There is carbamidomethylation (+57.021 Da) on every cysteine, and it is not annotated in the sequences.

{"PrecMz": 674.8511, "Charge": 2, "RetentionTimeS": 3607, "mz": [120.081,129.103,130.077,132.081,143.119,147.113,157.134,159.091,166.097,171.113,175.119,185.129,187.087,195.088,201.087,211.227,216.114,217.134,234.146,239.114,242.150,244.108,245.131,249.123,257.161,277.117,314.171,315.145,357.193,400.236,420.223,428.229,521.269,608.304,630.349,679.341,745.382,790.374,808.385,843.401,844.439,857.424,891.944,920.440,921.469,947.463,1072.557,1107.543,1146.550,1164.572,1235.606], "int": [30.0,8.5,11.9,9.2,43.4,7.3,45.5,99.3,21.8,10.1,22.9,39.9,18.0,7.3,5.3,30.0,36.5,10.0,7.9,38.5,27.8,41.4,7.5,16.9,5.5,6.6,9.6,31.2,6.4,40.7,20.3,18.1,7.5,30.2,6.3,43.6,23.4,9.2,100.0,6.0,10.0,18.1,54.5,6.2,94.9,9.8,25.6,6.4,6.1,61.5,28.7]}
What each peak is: 147.113 y1 +K; 234.146 y2 +S; 420.223 y3 +W; 521.269 y4 +T; 608.304 y5 +S; 679.341 y6 +A; 808.385 y7 +E; 921.469 y8 +L; 1107.543 y9 +W; 1164.572 y10 +G; 1235.606 y11 +A; 185.129 b2 +IA; 242.150 b3 +G; 428.229 b4 +W; 129.103 y1-H2O; 790.374 y7-H2O; 1146.550 y10-H2O; 157.134 a2; 400.236 a4; 201.087 int(EA); 216.114 int(GW-CO); 244.108 int(GW); 314.171 int(LEA); 315.145 int(AGW); 357.193 int(GWL); 159.091 Imm-W
Top hit: IAGWLEASTWSK (confidence 99%)
Chemical formula: C63H93N15O18 | Monoisotopic mass: 1347.6823 Da | Error: +4.0 ppm | Matched intensity: 65% | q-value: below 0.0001 | Organism: Brucella abortus | Neutral mass: 1347.688 Da

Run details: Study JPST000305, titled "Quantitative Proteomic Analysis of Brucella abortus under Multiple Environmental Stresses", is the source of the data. Organism: Brucella abortus. The digestion used trypsin. Instrument: Q Exactive.